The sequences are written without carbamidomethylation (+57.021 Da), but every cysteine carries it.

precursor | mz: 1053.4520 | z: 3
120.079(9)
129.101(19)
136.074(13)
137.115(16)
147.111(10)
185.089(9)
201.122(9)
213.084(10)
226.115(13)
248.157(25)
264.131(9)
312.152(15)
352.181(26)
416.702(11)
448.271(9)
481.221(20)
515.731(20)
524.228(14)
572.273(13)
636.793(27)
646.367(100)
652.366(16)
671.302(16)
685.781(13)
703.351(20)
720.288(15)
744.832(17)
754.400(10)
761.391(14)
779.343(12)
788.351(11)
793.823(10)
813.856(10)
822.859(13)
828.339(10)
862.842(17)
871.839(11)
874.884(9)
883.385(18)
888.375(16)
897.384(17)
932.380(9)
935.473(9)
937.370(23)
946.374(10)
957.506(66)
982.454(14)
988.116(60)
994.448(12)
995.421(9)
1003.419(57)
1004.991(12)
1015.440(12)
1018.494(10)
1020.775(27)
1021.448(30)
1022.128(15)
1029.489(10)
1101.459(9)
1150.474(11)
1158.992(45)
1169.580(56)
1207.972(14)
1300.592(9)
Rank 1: RRQFDEES[+79.9663]LES[+79.9663]FSSMPDPVDPTTVTK [95%]
PTMs: phosphorylation on S8 and phosphorylation on S11 | Elemental formula: C128H202N34O53P2S | Monoisotopic mass: 3157.3352 Da | Error: -0.3 ppm | Intensity explained: 50% | Species: Homo sapiens | Stretches of unproven order: R1-D5, S8-E10, S11-M15, P16-D17, P18-V19, P21-T22, T23-V24
Peak annotations: [(147.111, "y1"), (248.157, "y2"), (448.271, "y4"), (646.367, "y6"), (761.391, "y7"), (957.506, "y9"), (1169.580, "y11"), (703.351, "b5"), (352.181, "b5²⁺"), (416.702, "b6²⁺"), (481.221, "b7²⁺"), (685.781, "b10²⁺"), (129.101, "y1-H2O"), (515.731, "b8-H3PO4²⁺"), (572.273, "b9-H3PO4²⁺"), (636.793, "b10-H3PO4²⁺"), (720.288, "b11-H3PO4²⁺"), (793.823, "b12-H3PO4²⁺"), (946.374, "b15-H3PO4²⁺"), (1150.474, "b19-H3PO4²⁺"), (1207.972, "b20-H3PO4²⁺"), (1020.775, "precursor-H3PO4³⁺"), (185.089, "internal PD-CO"), (201.122, "internal TV"), (213.084, "internal PD"), (312.152, "internal DPV"), (524.228, "internal PDPVD"), (120.079, "imm. F")]

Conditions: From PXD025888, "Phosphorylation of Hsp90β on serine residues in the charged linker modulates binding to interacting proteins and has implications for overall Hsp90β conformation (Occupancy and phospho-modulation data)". The sample under study is from Homo sapiens. The mass spectrometer used for acquisition was Orbitrap Fusion.